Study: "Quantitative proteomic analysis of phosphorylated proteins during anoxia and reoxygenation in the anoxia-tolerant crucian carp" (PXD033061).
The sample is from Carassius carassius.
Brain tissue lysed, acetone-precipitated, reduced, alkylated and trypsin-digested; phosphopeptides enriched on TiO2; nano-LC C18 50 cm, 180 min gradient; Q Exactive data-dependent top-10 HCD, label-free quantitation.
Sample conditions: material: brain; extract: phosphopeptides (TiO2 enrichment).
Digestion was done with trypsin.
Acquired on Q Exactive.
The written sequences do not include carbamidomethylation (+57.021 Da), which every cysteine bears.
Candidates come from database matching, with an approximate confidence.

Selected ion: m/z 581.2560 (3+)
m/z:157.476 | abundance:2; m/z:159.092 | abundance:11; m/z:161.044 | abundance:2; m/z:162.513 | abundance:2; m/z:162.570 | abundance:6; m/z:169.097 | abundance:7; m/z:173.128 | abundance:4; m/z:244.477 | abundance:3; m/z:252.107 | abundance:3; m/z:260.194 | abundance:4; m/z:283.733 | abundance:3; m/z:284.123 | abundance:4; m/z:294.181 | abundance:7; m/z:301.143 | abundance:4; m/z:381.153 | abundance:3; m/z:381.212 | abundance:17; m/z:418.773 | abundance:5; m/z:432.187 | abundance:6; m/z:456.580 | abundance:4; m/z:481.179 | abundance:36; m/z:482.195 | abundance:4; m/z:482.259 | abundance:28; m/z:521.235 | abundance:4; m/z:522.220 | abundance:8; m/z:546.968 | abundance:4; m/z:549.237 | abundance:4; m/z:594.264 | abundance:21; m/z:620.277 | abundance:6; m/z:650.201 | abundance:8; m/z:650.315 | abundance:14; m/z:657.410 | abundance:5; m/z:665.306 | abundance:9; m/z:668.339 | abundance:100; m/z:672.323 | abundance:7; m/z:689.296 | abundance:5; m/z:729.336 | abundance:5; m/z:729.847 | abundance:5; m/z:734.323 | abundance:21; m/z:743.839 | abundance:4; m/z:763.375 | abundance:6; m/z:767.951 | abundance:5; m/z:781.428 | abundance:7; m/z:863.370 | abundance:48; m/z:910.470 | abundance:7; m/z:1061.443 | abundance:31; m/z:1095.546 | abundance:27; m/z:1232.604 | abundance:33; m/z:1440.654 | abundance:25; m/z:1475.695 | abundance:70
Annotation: [(668.339, "y_5"), (1475.695, "y_12"), (863.370, "b_8-98"), (481.179, "b_8^2+"), (1232.604, "y_10"), (482.259, "y_4"), (1095.546, "y_9"), (734.323, "b_7-98"), (381.212, "y_3"), (159.092, "Imm-W"), (294.181, "y_2"), (910.470, "y_7"), (672.323, "y_11-17^2+"), (169.097, "b_2-98"), (781.428, "y_6"), (620.277, "b_6-98"), (432.187, "b_8-98^2+"), (729.847, "y_12-17^2+"), (729.336, "y_12-18^2+"), (549.237, "b_5-98"), (284.123, "b_3-98"), (381.153, "int. DQH")]
Call: S(+79.97)VDQHANEIWTSFK
How sure: 0.99
Modifications: phosphorylation on S1
Elemental formula: C74H109N20O27P
Precursor error: -2.7 ppm
Matched intensity: 70%
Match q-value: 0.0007
Neutral mass: 1740.746 Da
Stretches of unproven order: S1-V2, D3-Q4, A6-N7, F13-K14